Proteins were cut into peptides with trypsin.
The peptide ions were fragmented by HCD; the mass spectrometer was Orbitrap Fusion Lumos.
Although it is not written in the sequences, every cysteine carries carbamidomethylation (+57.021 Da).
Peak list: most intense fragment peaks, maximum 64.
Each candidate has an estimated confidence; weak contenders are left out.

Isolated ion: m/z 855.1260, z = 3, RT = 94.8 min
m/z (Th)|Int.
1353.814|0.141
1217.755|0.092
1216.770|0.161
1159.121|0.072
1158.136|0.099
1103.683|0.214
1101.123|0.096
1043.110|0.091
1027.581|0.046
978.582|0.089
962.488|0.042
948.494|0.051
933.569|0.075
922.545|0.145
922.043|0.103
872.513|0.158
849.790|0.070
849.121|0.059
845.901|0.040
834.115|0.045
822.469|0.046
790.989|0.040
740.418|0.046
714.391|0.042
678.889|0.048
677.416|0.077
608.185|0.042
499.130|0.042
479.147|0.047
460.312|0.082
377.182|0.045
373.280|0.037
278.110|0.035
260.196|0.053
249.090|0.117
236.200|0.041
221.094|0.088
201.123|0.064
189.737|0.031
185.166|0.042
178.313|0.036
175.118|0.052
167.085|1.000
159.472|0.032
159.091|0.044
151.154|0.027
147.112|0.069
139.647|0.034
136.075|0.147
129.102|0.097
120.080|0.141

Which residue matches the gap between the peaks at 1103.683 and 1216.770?
That is a gap of 113.087, so it matches leucine or isoleucine (L/I) (residue mass 113.084).

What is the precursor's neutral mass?
The value is 2562.356 Da, the product of (m/z − 1.00728) and 3.

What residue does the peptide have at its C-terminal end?
Lysine [K].

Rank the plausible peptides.
1. M[Oxidation]TDDELVYNIHLAVNFLVSLLK (prob. 90%)

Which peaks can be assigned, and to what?
120.080 -> Imm-F, 129.102 -> y1-18, 136.075 -> Imm-Y, 147.112 -> y1, 201.123 -> int(SL), 221.094 -> a2, 249.090 -> b2, 260.196 -> y2, 373.280 -> y3, 377.182 -> int(VYN), 460.312 -> y4, 479.147 -> b4, 608.185 -> b5, 677.416 -> y12^2, 790.989 -> y14^2, 849.121 -> prec-18^3, 872.513 -> y15^2, 922.043 -> y16^2, 922.545 -> y16^2 13C, 933.569 -> y8, 978.582 -> y17^2, 1043.110 -> y18^2, 1103.683 -> y10, 1158.136 -> y20^2, 1216.770 -> y11, 1353.814 -> y12

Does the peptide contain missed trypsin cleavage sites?
No site was missed.

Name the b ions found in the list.
b2, b4 and b5.